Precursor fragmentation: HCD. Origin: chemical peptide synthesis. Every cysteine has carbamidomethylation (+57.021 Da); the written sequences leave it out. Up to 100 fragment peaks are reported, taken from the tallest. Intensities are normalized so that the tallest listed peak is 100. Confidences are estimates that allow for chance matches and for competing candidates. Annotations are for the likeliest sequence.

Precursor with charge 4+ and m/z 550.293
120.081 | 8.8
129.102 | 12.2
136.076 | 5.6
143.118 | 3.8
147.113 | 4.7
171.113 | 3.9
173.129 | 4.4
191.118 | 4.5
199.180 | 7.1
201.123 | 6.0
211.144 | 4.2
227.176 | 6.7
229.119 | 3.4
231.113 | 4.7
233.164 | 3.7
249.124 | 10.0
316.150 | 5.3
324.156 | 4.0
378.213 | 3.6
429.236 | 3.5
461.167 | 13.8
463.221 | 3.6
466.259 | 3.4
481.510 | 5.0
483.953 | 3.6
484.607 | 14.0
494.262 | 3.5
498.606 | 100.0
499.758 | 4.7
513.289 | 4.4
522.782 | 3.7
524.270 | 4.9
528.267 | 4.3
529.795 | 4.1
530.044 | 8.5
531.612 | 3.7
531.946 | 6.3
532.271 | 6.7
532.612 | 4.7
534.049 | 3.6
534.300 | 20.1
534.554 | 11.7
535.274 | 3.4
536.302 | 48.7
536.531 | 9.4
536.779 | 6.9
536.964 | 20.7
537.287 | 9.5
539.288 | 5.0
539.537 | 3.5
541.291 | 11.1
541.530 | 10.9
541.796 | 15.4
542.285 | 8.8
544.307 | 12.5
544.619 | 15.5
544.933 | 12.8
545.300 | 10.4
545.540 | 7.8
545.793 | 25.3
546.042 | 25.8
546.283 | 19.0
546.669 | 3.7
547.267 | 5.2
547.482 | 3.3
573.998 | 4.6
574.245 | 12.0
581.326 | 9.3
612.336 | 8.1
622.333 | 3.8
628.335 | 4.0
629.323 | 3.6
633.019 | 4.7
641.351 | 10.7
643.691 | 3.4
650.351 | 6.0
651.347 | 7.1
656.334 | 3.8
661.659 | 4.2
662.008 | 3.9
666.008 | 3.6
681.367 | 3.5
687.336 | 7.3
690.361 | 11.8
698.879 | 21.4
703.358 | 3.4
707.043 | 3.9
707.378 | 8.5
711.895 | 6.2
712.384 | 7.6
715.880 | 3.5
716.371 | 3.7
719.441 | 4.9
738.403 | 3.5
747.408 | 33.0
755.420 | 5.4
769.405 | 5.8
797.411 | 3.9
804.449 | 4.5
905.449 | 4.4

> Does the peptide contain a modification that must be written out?
No modifications to list.

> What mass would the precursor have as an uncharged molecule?
2197.143 Da, i.e. (m/z − 1.00728) × 4.

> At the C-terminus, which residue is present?
Arginine, symbol R.

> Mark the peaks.
233.16  y6+++
650.35  y11++
698.88  y12++
466.26  y12+++
747.41  y13++
498.61  y13+++
536.30  y14+++
574.00  y15+++
612.34  y16+++
641.35  y17+++
690.36  y18+++
547.27  b10++
544.31  y9-H2O++
738.40  y13-H2O++
461.17  b4-H2O
574.25  b5-H2O
687.34  b6-H2O
249.12  a2
545.79  precursor-H2O++++
546.04  precursor-NH3++++
199.18  int(IL-CO)
201.12  int(DI-CO)
211.14  int(LP)
227.18  int(IL)
229.12  int(DI)
316.15  int(SDI)
429.24  int(SDIL)
463.22  int(FSDI)
120.08  imm. F

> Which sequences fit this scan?
* EFSDILPPGHFTCKPALIR | high, 95%

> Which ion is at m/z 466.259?
Peak at m/z 466.259, assigned y12+++: the last 12 residues (PGHFTCKPALIR), charge 3+.

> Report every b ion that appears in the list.
b10.

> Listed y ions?
y6, y11, y12, y13, y14, y15, y16, y17 and y18.

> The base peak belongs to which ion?
The signal at m/z 498.606 is annotated y13+++: the last 13 residues (PPGHFTCKPALIR), charge 3+.